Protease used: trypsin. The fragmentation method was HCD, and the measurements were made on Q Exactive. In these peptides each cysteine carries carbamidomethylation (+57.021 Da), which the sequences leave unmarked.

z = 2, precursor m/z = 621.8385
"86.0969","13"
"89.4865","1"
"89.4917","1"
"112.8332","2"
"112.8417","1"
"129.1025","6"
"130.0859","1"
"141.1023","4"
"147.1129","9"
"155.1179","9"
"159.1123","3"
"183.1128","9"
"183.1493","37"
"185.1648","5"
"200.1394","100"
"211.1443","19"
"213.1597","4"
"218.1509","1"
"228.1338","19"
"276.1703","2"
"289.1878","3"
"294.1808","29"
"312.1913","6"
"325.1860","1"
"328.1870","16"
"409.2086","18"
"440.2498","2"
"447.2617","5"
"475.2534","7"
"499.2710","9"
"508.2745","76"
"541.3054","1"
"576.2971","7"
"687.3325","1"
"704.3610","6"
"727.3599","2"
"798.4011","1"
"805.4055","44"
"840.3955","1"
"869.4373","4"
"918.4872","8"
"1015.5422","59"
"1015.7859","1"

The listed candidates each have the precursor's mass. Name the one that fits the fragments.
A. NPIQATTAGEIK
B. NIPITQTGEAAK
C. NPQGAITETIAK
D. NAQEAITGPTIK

Candidate B.

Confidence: 0.99
Matched peaks:
200.1394 → a2
508.2745 → y10²⁺
1015.5422 → y10
805.4055 → y8
183.1493 → int(IP-CO)
294.1808 → int(PIT-H2O)
228.1338 → b2
211.1443 → int(IP)
86.0969 → immonium L/I
499.2710 → y10-H2O²⁺
147.1129 → y1
918.4872 → y9
576.2971 → y6
475.2534 → y5
129.1025 → y1-H2O
312.1913 → int(PIT)
704.3610 → y7
289.1878 → y3
440.2498 → int(PITQ)
130.0859 → y1-NH3
218.1509 → y2
325.1860 → b3
687.3325 → y7-NH3